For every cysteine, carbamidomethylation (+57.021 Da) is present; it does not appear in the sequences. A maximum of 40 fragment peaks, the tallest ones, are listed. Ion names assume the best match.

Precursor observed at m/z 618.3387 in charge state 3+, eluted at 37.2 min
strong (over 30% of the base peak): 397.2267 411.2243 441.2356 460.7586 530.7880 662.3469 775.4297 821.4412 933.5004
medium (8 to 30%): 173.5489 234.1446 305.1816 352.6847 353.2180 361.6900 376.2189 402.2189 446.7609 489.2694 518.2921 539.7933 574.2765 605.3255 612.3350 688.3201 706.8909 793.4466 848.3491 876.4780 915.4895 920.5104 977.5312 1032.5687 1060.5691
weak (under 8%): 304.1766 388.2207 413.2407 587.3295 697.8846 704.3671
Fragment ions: 234.14 [y2]; 304.18 [b2]; 305.18 [y3]; 352.68 [b6-H2O++]; 361.69 [b6++]; 376.22 [y4]; 388.22 [y9++]; 402.22 [b7-H2O++]; 411.22 [b7++]; 413.24 [a3]; 441.24 [b3]; 460.76 [b8++]; 489.27 [b9++]; 518.29 [y6]; 530.79 [b10-H2O++]; 539.79 [b10++]; 587.33 [b11-H2O++]; 605.33 [y7]; 612.34 [prec-H2O+++]; 662.35 [y8]; 697.88 [y16-H2O++]; 704.37 [b6-H2O]; 706.89 [y16++]; 775.43 [y9]; 793.45 [a7]; 821.44 [b7]; 876.48 [y10]; 915.49 [y11-H2O]; 920.51 [b8]; 933.50 [y11]; 977.53 [b9]; 1032.57 [y12]; 1060.57 [b10-H2O]
Shortlist: {"RFHPPSVVGTLGSAAAASK": "99%"}
Monoisotopic mass: 1851.9955 Da | Share of listed intensity explained: 86% | Source protein: Cis-aconitate decarboxylase (Acod1, P54987) | Protein positions: 157-175 | Neutral mass: 1851.994 Da

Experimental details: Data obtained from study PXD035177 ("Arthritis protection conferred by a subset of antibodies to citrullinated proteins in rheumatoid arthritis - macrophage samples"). Sampled organism(s): Mus musculus. Protease used: trypsin. Fragment spectra were generated by HCD and measured on Orbitrap Fusion Lumos.